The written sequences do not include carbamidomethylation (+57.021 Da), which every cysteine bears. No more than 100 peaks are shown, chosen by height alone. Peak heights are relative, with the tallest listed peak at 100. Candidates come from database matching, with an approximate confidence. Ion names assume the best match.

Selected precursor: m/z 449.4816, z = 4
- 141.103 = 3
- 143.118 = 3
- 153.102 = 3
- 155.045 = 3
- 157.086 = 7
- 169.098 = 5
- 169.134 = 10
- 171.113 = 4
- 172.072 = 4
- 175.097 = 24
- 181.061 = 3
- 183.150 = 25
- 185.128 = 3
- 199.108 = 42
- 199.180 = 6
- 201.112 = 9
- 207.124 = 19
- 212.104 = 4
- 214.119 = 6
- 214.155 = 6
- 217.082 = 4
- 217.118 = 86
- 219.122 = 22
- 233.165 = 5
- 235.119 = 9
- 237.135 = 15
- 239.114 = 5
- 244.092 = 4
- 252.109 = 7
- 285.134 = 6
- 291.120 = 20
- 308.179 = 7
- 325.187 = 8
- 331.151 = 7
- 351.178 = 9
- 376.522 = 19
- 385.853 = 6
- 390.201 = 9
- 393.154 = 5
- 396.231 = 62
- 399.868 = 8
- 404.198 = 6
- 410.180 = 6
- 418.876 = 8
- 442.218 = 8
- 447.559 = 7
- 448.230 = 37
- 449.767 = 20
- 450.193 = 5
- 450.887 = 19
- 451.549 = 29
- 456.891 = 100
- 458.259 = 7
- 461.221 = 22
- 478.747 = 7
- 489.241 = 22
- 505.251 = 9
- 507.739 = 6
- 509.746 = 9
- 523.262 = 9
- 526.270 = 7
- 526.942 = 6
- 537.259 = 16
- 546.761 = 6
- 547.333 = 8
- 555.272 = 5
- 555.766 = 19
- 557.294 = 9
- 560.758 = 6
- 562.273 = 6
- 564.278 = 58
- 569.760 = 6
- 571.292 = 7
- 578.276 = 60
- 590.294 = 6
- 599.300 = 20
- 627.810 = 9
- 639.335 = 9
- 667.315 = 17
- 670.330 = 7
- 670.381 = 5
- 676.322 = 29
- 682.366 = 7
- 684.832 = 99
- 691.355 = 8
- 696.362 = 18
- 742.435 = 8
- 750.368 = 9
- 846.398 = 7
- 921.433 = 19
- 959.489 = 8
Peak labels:
y2 +PT 217.118
b2 +GN 172.072
b4 +HT 410.180
b5 +L 523.262
b6 +F 670.330
b7 2+ +H 404.198
b8 +N 921.433
b8 2+ 461.221
b9 2+ +P 509.746
b10 2+ +H 578.276
b10 3+ 385.853
b11 2+ +V 627.810
b11 3+ 418.876
b12 2+ +N 684.832
b12 3+ 456.891
b13 3+ +P 489.241
y2-H2O 199.108
b2-NH3 155.045
b3-H2O 291.120
b4-NH3 393.154
b5-H2O 505.251
b10-NH3 2+ 569.760
b12-NH3 2+ 676.322
internal PH-CO 207.124
internal NP 212.104
internal VN 214.119
internal PH 235.119
internal HV 237.135
internal HT 239.114
internal NH 252.109
internal FH 285.134
internal NPL 325.187
internal HVN 351.178
internal NPHV 448.230
First choice: GNHTLFHNPHVNPLPT
Assignment confidence: 0.99
Mods: none
Chemical formula: C81H119N25O22
Monoisotopic mass: 1793.8962 Da
Error: +0.6 ppm
Intensity explained: 53%
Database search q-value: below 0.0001
Precursor neutral mass: 1793.897 Da

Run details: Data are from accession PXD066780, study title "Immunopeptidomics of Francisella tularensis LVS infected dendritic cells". MHC-II (I-Ab) complexes were immunoprecipitated with Y-3P antibody, acid-eluted and cleaned by SCX and C18 solid-phase extraction. Bacterial pellets were lysed in SDC and digested with Lys-C/trypsin. Nano-LC C18 reversed phase with positive-mode HCD DDA on a Q Exactive. A protease was not used on the sample before the peptides were measured. Spectrometer: Q Exactive.